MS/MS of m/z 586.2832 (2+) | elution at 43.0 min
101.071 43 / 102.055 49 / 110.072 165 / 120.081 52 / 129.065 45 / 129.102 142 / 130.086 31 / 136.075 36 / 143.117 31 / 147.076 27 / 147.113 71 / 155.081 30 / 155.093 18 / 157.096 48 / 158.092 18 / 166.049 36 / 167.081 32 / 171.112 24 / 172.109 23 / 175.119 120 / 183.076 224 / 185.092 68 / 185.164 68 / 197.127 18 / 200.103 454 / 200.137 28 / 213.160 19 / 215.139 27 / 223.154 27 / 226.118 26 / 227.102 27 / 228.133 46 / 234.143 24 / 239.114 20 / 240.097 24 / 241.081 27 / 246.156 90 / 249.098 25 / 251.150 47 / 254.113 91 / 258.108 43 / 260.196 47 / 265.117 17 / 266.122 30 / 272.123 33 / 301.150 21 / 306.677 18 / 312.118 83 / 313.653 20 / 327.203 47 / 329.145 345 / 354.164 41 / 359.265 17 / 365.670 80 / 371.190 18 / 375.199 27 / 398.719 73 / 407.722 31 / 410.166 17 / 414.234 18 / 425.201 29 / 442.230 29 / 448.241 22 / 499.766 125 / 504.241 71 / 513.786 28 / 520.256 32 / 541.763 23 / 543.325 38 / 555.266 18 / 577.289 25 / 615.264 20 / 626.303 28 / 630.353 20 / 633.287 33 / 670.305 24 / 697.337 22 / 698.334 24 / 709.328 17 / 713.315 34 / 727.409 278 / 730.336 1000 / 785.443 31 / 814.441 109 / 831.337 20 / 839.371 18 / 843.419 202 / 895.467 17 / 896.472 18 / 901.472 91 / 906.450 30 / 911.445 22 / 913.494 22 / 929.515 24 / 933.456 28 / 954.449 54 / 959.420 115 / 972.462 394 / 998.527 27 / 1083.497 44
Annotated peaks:
175.119: y1 +R
246.156: y2 +A
375.199: y3 +E
504.241: y4 +E
633.287: y5 +E
730.336: y6 +P
365.670: y6++
843.419: y7 +L
972.462: y8 +E
200.103: b2 +AQ
329.145: b3 +E
442.230: b4 +L
158.092: y1-NH3
713.315: y6-NH3
954.449: y8-H2O
1083.497: y9-NH3
541.763: y9-H2O++
183.076: b2-NH3
312.118: b3-NH3
425.201: b4-NH3
172.109: a2
301.150: a3
414.234: a4
227.102: internal PE
240.097: internal QE-H2O
258.108: internal QE
371.190: internal QEL
101.071: immonium Q
102.055: immonium E
Suggested sequence: AQELPEEEAR
Match confidence: 99%
Modified residues: none
Precursor mass error: +0.1 ppm
Bonds covered: 8 of 9
Neutral mass: 1170.552 Da
Stretches of unproven order: A1-Q2
Looks chimeric with: SSPSSPSPTLGR, 2+, precursor 586.80. Ions: b3 272.123, y5 543.325, y6 630.353, y7 727.409, y8 814.441, y9 901.472, y10 998.527

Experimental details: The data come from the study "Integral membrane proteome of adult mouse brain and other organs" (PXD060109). Species of origin: Mus musculus. Conditions of this sample: genotype: wild type; material: bladder; extract: integral membrane fraction (carbonate-extracted); time: adult. The peptides come from proteins digested with trypsin.